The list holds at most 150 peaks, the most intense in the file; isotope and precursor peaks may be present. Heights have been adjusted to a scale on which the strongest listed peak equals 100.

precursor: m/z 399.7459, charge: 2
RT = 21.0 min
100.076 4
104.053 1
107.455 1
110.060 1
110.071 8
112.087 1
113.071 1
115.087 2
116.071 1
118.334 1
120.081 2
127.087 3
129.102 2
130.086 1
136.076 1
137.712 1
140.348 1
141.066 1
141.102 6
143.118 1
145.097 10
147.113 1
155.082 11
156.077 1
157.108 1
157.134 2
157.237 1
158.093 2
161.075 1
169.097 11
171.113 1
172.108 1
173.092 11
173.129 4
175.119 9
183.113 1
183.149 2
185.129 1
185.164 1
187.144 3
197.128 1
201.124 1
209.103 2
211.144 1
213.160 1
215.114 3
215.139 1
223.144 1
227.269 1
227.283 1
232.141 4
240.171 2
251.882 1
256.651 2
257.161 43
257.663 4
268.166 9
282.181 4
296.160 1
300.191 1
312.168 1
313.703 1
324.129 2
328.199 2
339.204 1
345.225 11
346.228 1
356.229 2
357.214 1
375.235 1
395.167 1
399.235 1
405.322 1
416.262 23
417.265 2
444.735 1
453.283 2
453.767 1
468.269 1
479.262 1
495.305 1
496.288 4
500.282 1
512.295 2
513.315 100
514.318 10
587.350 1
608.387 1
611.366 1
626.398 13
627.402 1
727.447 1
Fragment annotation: 112.087 [imm(R-NH3)] | 141.102 [int(PA-CO)] | 143.118 [int(IG-CO)] | 145.097 [a2] | 155.082 [b2-H2O] | 157.108 [y1-H2O] | 157.134 [int(AI-CO)] | 158.093 [y1-NH3] | 169.097 [int(PA)] | 171.113 [int(IG)] | 173.092 [b2] | 175.119 [y1] | 183.149 [int(LP-CO)] | 185.129 [int(AI)] | 187.144 [int(TL-CO)] | 197.128 [int(TL-H2O)] | 211.144 [int(LP)] | 215.114 [y2-NH3] | 215.139 [int(TL)] | 232.141 [y2] | 257.161 [y5^2+] | 257.663 [y5^2+ iso1] | 268.166 [b3-H2O] | 282.181 [int(LPA)] | 313.703 [y6^2+] | 328.199 [y3-NH3] | 339.204 [int(PAIG)] | 345.225 [y3] | 346.228 [y3 iso1] | 416.262 [y4] | 417.265 [y4 iso1] | 496.288 [y5-NH3] | 513.315 [y5] | 514.318 [y5 iso1] | 626.398 [y6] | 627.402 [y6 iso1] | 727.447 [y7]
Rank 1: ATLPAIGR
Posterior probability: 99%
Modified residues: none
Elemental formula: C35H63N11O10
Precursor mass error: +1.6 ppm
Explained intensity: 82%
Backbone bonds with an ion: 7 of 7
Residues the ladder does not order: none

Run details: Digest: trypsin. Peptides were fragmented with HCD.